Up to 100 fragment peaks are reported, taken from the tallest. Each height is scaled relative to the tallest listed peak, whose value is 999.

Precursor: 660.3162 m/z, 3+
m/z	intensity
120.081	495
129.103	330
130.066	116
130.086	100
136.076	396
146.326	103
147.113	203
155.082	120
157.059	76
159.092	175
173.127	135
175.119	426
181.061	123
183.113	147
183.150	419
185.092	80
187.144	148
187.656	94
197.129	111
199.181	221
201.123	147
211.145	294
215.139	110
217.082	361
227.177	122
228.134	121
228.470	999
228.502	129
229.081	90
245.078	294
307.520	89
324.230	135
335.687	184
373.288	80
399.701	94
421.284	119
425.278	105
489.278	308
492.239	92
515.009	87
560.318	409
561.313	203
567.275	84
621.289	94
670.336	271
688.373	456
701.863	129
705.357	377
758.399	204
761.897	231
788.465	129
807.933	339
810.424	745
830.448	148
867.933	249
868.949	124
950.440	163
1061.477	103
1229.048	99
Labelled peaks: y1 175.12 | y3 492.24 | y4 621.29 | y11²⁺ 705.36 | y12²⁺ 761.90 | y13²⁺ 810.42 | y14²⁺ 867.93 | b2 245.08 | a2 217.08 | immonium F 120.08 | immonium W 159.09
Best hit: DEDPLAATREFIEMWR
How sure: 90%
Next best: -
Mods: none; Elemental formula: C87H131N23O28S; Precursor error: +0.7 ppm; Explained intensity: 28%; Bonds covered: 7 of 15; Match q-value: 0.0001; Taxon: Homo sapiens; Neutral mass: 1977.927 Da; Order taken from the database: D1-E2, A6-I12, M14-W15

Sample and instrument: The sample derives from Homo sapiens. Pull-down of endogenously NeonGreen-tagged DNA polymerase theta (Polθ) from nuclear extracts of HEK-293T knock-in cells to identify its binding partners, compared with the same beads incubated in extracts of untagged parental HEK cells. The study addresses how Polθ repairs DNA double-strand breaks in mitosis and interacts with homologous recombination proteins; three independent experiments were analysed. Recorded for this sample: strain: HEK-293T; material: nuclear extract; extract: mNeonGreen-Trap immunoprecipitation. Digestion enzyme: trypsin. The measurements used Orbitrap Exploris 480 as the mass spectrometer and HCD for fragmentation.